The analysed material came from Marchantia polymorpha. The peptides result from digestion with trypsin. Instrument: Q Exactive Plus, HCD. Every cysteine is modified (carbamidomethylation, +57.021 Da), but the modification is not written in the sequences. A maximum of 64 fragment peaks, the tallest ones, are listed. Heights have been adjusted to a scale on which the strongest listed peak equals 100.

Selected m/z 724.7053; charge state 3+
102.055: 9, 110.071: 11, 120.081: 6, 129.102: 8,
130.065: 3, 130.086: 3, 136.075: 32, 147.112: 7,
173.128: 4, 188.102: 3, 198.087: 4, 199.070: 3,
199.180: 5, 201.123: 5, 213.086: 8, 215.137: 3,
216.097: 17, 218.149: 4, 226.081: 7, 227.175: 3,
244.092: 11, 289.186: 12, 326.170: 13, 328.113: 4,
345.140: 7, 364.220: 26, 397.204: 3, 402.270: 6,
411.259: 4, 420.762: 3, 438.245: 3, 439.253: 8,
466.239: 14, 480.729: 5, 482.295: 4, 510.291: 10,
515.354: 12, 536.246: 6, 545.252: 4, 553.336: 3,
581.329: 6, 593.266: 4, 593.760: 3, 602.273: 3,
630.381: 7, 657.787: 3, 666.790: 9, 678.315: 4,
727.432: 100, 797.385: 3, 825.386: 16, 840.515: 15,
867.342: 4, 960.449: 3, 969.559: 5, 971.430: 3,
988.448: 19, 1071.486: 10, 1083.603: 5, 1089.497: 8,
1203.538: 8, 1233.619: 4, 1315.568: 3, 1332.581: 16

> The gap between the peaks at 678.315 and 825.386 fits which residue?
Here the gap is 147.071, a match for phenylalanine (F) with its residue mass of 147.068.

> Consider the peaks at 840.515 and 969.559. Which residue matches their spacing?
The match is glutamate (E): gap 129.044, residue mass 129.043.

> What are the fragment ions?
imm(E) at 102.055, imm(H) at 110.071, imm(F) at 120.081, y1-H2O at 129.102, y1-NH3 at 130.086, imm(Y) at 136.075, y1 at 147.112, a2 at 188.102, b2-H2O at 198.087, b2-NH3 at 199.070, int(LL-CO) at 199.180, y2-NH3 at 201.123, int(PD) at 213.086, int(TI) at 215.137, b2 at 216.097, y2 at 218.149, int(NE-H2O) at 226.081, int(LL) at 227.175, int(NE) at 244.092, y3 at 289.186, int(LPD) at 326.170, int(TNE) at 345.140, y7^2 at 364.220, y4 at 402.270, y8^2 at 420.762, a4 at 438.245, int(LPDL) at 439.253, b4 at 466.239, int(PDLLA) at 510.291, y5 at 515.354, b9-H2O^2 at 536.246, b9^2 at 545.252, int(PDLLAA) at 581.329, b10-H2O^2 at 593.266, b10-NH3^2 at 593.760, b10^2 at 602.273, y6 at 630.381, b11-H2O^2 at 657.787, b11^2 at 666.790, b6 at 678.315, y7 at 727.432, b7 at 825.386, y8 at 840.515, a8 at 960.449, y9 at 969.559, b8-NH3 at 971.430, b8 at 988.448, b9-H2O at 1071.486, y10 at 1083.603, b9 at 1089.497, b10 at 1203.538, b11 at 1332.581

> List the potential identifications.
NTIHPDFYTNELPDLLAAK
Confidence in the match: 99%
Alternatives: none

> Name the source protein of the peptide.
Phosphoglycolate phosphatase (AXG93_2899s1180, A0A176VB22), residues 282 to 300.

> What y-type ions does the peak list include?
y1, y2, y3, y4, y5, y6, y7, y8, y9 and y10.